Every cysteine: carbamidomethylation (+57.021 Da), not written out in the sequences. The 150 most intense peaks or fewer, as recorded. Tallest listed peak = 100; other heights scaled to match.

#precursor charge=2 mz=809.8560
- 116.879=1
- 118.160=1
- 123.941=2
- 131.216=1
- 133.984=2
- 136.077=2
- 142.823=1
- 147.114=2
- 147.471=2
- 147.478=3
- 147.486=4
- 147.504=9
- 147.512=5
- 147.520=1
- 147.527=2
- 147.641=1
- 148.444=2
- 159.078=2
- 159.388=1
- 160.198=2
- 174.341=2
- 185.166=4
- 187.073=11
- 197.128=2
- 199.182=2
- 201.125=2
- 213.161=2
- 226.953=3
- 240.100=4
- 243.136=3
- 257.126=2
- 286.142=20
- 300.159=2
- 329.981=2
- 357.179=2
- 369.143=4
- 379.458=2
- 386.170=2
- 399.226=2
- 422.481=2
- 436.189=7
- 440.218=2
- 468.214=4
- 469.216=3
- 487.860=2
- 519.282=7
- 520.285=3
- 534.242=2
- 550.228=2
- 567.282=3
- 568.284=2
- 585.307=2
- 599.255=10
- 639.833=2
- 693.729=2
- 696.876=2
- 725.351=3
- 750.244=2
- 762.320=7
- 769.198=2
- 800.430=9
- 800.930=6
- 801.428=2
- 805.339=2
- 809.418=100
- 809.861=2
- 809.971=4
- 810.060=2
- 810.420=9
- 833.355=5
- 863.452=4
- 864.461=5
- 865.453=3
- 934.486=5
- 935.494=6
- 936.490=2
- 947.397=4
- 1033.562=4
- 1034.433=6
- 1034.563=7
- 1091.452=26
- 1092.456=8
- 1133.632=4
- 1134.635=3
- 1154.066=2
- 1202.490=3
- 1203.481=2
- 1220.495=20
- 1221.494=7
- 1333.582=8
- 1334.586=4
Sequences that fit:
1. GEVLEGSNAYYCEK (prob. 99%)
Mods: only the fixed ones
Formula: C69H103N17O26S
Calculated monoisotopic mass: 1617.6981 Da
Precursor mass error: -0.4 ppm
Matched intensity: 37%
Backbone bonds with an ion: 11 of 13
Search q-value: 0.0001
Neutral mass: 1617.697 Da
Labelled peaks: 147.11 y1; 436.19 y3; 599.26 y4; 762.32 y5; 833.36 y6; 947.40 y7; 1034.43 y8; 1091.45 y9; 1220.50 y10; 1333.58 y11; 187.07 b2; 286.14 b3; 399.23 b4; 1202.49 y10-H2O; 567.28 b6-H2O; 159.08 a2; 809.86 precursor++; 185.17 internal-VL-CO; 213.16 internal-VL; 243.14 internal-LE; 300.16 internal-LEG; 136.08 imm. Y; 568.28 b6-H2O isotope; 1092.46 y9 isotope; 1221.49 y10 isotope; 1334.59 y11 isotope
Further peaks fit a co-eluting peptide: QQEVVVAGSSLPTSSK, 2+, precursor 808.93. Ions: 257.13 b2; 386.17 b3; 519.28 y5; 863.45 y9; 934.49 y10; 1033.56 y11

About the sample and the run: Sample: Homo sapiens. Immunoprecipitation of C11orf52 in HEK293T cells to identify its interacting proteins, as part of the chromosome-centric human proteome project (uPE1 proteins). Conditions of this sample: strain: HEK293T; material: cells. Protein digestion was performed with trypsin. Spectra from Orbitrap Fusion Lumos.